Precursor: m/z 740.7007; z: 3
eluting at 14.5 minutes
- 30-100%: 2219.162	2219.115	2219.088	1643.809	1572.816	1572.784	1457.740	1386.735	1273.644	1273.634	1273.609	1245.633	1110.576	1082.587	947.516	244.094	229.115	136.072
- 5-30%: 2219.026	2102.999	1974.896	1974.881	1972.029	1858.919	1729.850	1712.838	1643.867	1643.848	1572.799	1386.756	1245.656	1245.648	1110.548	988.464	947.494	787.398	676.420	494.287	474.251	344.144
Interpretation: VTRHPINEYYIADASEDQV
Estimated confidence: 0.99
Mods: none | Calculated monoisotopic mass: 2219.0495 Da | Explained intensity: 48% | Backbone bonds with an ion: 10 of 18 | Organism: Homo sapiens | Neutral mass: 2219.080 Da
Peak annotations: 229.115 = y2-NH3+; 244.094 = internal NE; 344.144 = y3-NH3+; 474.251 = b8++; 494.287 = b4+; 947.516 = b8+; 1082.587 = a9+; 1110.548 = precursor++; 1110.576 = b9+; 1245.648 = a10+; 1273.609 = y11+; 1273.634 = b10+; 1386.735 = b11+; 1457.740 = b12+; 1572.784 = b13+; 1643.809 = b14+; 1712.838 = b15-H2O+; 1974.896 = b17+; 2102.999 = b18+

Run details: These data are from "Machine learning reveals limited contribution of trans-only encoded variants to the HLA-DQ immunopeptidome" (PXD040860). Sample source (organism): Homo sapiens. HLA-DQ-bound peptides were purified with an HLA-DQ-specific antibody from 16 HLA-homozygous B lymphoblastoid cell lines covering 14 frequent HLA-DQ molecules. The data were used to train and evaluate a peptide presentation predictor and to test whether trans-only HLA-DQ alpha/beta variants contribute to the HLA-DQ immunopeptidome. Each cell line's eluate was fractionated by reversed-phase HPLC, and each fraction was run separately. Experimental condition: run type: fraction series; strain: IHW09061; material: HLA-homozygous B lymphoblastoid cells; medium: RPMI with 15% fetal bovine serum and sodium pyruvate; extract: HLA-DQ-bound peptides (SPVL3 antibody affinity eluate); fraction: RP-HPLC fraction 21. Digestion enzyme: none used. Measured on TripleTOF 5600.